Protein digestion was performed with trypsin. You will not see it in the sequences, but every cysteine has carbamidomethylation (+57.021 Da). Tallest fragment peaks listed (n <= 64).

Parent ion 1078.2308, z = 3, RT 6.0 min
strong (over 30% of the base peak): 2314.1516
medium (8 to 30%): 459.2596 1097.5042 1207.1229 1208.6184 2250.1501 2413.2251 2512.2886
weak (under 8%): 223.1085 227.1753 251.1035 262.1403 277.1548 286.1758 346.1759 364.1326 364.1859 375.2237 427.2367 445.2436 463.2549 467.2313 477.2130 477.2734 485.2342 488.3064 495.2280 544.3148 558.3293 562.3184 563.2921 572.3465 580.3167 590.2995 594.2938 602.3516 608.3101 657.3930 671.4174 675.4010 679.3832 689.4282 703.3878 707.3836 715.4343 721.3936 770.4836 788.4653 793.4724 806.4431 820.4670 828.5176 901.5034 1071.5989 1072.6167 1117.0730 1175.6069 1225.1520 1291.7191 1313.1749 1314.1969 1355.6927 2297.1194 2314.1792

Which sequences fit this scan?
1) LLMSYLVVPTTANFNNVM[Oxidation]HGGELLNLLDK (near certain, 99%)

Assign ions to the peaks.
- 262.1403: y2 +DK
- 375.2237: y3 +L
- 488.3064: y4 +L
- 602.3516: y5 +N
- 715.4343: y6 +L
- 828.5176: y7 +L
- 1071.5989: y10 +GGE
- 1355.6927: y12 +M[Oxidation]H
- 2314.1516: y21
- 2413.2251: y22 +V
- 1207.1229: y22++
- 2512.2886: y23 +V
- 1313.1749: y24++ +L
- 227.1753: b2 +LL
- 445.2436: b4 +MS
- 608.3101: b5 +Y
- 721.3936: b6 +L
- 820.4670: b7 +V
- 2250.1501: y21-CH4SO
- 2297.1194: y21-NH3
- 427.2367: b4-H2O
- 590.2995: b5-H2O
- 703.3878: b6-H2O
- 580.3167: a5
- 223.1085: SY-CO internal
- 251.1035: SY internal
- 277.1548: YL internal
- 346.1759: SYL-H2O internal
- 364.1859: SYL internal
- 463.2549: SYLV internal
- 485.2342: PTTAN internal
- 495.2280: LMSY internal

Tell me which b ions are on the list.
b2, b4, b5, b6 and b7.

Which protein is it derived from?
Protein VdlD (vdlD, P0A0Q7, Helicobacter pylori), residues 24 to 52.